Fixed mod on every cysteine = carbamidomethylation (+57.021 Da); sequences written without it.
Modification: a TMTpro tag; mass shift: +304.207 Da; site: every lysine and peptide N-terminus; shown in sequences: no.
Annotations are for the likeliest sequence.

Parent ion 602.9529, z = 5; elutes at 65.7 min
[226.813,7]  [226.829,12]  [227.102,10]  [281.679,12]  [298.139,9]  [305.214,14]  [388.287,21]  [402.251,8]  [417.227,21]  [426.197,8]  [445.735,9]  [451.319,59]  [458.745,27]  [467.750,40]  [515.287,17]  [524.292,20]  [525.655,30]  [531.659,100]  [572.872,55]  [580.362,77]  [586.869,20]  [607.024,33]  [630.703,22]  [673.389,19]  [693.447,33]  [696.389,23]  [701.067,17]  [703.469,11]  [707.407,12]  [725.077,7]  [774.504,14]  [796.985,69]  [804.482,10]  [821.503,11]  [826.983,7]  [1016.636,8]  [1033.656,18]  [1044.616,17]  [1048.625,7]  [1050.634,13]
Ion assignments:
y_1+ 451.319
y_2+ 580.362
y_3+ 693.447
y_4+ 821.503
b_3+ 696.389
b_4++ 417.227
b_5++ 467.750
b_6++ 524.292
b_8++ 796.985
b_8+++ 531.659
b_10+++ 607.024
b_11+++ 630.703
b_12+++ 673.389
y_2-H2O++ 281.679
y_4-NH3+ 804.482
y_4-H2O++ 402.251
b_5-H2O++ 458.745
b_6-H2O++ 515.287
internal PE 227.102
internal PEA 298.139
internal PEAQ 426.197
whole tag 305.214
Top hit: YIDHTLLKPEAQTAQIEK (prob. 0.99)
PTMs: only the fixed ones
Formula: C118[13C]21H227N27[15N]6O39
Precursor error: -1.3 ppm
Bond coverage: 12 of 17
Precursor neutral mass: 3009.728 Da

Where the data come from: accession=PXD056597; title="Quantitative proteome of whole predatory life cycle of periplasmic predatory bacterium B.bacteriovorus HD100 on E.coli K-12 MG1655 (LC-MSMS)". The sample was obtained from Bdellovibrio bacteriovorus HD100. Sample details: strain: HD100 and K-12 MG1655; material: cell pellet; genotype: wild type; medium: Ca/HEPES buffer. Digestion enzyme: trypsin. The mass spectrometer was Orbitrap Fusion Lumos.